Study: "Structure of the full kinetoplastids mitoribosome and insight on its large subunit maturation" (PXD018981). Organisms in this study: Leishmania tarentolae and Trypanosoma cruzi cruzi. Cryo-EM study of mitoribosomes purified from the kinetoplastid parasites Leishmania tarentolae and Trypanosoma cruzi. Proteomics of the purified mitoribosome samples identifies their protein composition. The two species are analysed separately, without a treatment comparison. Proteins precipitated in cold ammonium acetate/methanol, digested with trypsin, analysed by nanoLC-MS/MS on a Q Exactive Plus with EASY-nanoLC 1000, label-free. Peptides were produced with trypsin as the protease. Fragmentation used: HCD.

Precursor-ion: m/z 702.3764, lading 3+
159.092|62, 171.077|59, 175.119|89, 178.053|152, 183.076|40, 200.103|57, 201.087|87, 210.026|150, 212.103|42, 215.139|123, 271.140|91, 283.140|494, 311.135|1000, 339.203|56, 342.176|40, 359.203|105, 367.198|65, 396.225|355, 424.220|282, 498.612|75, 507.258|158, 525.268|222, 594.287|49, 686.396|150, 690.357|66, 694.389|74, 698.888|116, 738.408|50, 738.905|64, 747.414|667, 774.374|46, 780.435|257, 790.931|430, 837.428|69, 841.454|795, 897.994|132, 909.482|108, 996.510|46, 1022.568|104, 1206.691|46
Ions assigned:
* 175.12 = y1
* 359.20 = y3
* 686.40 = y7
* 698.89 = y14++
* 747.41 = y15++
* 790.93 = y16++
* 841.45 = y17++
* 897.99 = y18++
* 183.08 = b2
* 311.14 = b4
* 424.22 = b5
* 525.27 = b6
* 342.18 = y3-NH3
* 738.41 = y15-H2O++
* 738.91 = y15-NH3++
* 507.26 = b6-H2O
* 594.29 = b7-H2O
* 212.10 = a3
* 283.14 = a4
* 396.23 = a5
* 200.10 = int. AGA
* 215.14 = int. IT
Candidate sequences: {"[Gln->pyro-Glu]-QAGAITSPPAALRSDAGKAPSR": "90%"}
Modified residues: cyclisation to pyroglutamate on the N-terminus
Calculated mass: 2104.1025 Da
Error: +2.3 ppm
Backbone bonds with an ion: 9 of 21
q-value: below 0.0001
Protein match: Trichohyalin (LtaPh_2210000, A0A640KG94)
Taxon: Leishmania tarentolae
Order taken from the database: Q1-A2, G3-A4, P9-D15, A16-A19, P20-S21